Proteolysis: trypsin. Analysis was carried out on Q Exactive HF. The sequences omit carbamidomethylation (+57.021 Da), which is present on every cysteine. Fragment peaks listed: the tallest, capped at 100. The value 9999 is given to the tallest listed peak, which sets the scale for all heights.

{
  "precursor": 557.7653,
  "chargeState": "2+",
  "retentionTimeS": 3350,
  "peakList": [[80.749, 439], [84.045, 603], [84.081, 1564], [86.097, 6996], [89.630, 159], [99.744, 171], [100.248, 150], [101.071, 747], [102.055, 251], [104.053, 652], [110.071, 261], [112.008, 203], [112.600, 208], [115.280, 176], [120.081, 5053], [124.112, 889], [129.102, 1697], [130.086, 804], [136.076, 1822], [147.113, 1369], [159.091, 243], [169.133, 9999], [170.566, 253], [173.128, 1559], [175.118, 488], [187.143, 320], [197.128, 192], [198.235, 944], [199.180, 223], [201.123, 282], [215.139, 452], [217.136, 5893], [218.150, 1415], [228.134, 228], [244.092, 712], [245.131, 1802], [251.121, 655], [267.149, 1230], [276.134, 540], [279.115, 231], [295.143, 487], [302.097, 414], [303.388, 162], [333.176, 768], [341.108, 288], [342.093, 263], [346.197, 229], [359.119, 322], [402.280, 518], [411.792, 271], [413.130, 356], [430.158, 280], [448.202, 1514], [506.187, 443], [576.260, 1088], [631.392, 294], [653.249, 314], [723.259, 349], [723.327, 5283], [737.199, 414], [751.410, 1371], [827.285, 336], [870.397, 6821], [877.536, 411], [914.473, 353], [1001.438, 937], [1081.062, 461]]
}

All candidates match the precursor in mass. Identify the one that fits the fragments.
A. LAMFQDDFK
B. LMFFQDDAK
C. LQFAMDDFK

B, i.e. LMFFQDDAK. In terms of matched b and y ions, the counts are 2 for A, 9 for B and 2 for C.

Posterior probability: 0.99
Ions assigned: 84.045 imm Q-NH3, 84.081 imm K-NH3, 86.097 imm L/I, 101.071 imm Q, 104.053 imm M, 120.081 imm F, 129.102 y1-H2O, 130.086 y1-NH3, 147.113 y1, 201.123 y2-NH3, 217.136 a2, 218.150 y2, 244.092 int QD, 245.131 b2, 251.121 int MF-CO, 267.149 int FF-CO, 276.134 int FQ, 279.115 int MF, 295.143 int FF, 302.097 int DDA, 333.176 y3, 359.119 int QDD, 430.158 int QDDA, 448.202 y4, 506.187 int FQDD, 576.260 y5, 723.327 y6, 870.397 y7, 1001.438 y8